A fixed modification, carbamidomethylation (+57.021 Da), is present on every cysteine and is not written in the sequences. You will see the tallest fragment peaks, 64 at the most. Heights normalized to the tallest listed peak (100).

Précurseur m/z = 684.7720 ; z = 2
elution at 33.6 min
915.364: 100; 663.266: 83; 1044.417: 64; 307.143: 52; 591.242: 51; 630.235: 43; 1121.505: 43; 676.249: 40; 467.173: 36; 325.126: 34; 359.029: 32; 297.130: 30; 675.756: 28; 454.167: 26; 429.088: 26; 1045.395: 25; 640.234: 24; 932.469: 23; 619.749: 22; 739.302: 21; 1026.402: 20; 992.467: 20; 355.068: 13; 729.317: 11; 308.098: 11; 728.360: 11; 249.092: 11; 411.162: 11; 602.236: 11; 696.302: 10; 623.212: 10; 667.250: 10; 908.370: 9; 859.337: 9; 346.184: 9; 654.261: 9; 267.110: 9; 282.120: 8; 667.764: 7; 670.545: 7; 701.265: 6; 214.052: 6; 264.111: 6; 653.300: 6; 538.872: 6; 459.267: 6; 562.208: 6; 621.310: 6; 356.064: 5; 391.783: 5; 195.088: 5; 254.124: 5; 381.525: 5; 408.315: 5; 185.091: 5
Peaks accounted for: {"y2 +CK": 307.14, "y3 +C": 467.17, "y4 +Y": 630.24, "y5 +V": 729.32, "y7 +GE": 915.36, "y8 +E": 1044.42, "y9(2+) +H": 591.24, "y10(2+) +G": 619.75, "b3 +(carb)-SGH": 325.13, "b4 +E": 454.17, "b6 +GE": 640.23, "b7 +V": 739.30, "y8-18": 1026.40, "a3": 297.13, "p-18(2+)": 675.76, "p-17(2+)": 676.25, "GH internal": 195.09, "HE internal": 267.11}
What it could be:
1. (carb)-SGHEGEVYCCK	99%
Precursor error: +4.4 ppm; Intensity explained: 56%; Precursor neutral mass: 1367.529 Da

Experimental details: The sample is from Homo sapiens. Recorded for this sample: run type: fraction series; material: cell lysate tryptic digest; method: 2D SCX-RP UHPLC-MS/MS, long gradients; fraction: SCX 10 mM salt step. Fragmentation mode: HCD.